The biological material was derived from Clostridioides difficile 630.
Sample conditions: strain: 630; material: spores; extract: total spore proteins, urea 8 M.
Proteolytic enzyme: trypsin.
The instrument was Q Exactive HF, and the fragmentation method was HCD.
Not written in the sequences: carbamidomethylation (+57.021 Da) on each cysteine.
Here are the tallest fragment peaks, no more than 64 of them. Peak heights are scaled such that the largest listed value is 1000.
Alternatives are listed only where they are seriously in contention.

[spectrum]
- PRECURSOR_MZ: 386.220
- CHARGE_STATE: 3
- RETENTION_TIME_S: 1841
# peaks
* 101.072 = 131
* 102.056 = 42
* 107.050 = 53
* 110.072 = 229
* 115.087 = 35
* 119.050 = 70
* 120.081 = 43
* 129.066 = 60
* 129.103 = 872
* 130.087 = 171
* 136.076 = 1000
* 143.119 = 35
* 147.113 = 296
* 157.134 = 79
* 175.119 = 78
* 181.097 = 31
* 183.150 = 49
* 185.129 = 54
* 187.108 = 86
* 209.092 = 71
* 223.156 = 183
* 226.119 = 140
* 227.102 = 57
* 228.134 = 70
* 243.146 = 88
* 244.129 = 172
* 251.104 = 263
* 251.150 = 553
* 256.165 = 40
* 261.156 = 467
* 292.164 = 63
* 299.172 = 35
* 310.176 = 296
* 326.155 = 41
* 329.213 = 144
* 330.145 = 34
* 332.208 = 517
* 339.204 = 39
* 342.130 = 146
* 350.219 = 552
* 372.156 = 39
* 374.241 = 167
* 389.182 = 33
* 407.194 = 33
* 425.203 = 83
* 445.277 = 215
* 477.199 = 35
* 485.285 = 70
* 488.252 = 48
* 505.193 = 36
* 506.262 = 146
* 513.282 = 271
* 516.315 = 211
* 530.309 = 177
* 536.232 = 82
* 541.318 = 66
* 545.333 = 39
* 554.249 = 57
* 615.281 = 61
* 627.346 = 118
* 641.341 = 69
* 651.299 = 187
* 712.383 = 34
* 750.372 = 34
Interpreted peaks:
m/z 147.113: y1
m/z 261.156: y2
m/z 374.241: y3
m/z 445.277: y4
m/z 516.315: y5
m/z 251.150: b2
m/z 350.219: b3
m/z 513.282: b4
m/z 641.341: b5
m/z 712.383: b6
m/z 129.103: y1-H2O
m/z 130.087: y1-NH3
m/z 243.146: y2-H2O
m/z 244.129: y2-NH3
m/z 627.346: y6-NH3
m/z 332.208: b3-H2O
m/z 223.156: a2
m/z 485.285: a4
m/z 157.134: internal AI-CO
m/z 185.129: internal AI
m/z 228.134: internal IN
m/z 256.165: internal AAI
m/z 299.172: internal AIN
m/z 101.072: immonium Q
m/z 110.072: immonium H
m/z 136.076: immonium Y
Putative IDs:
#1 HLVYQAAINK (high, 99%)
Mods: none; Theoretical neutral mass: 1155.6400 Da; Bond coverage: 8 of 9; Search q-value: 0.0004; Order not fixed by the main ion series: H1-L2
Looks chimeric with: DYKVPEDYK/3 at m/z 386.19, with y2 310.176, b3 407.194, y3 425.203, b4 506.262, y4 554.249, y5 651.299, y6 750.372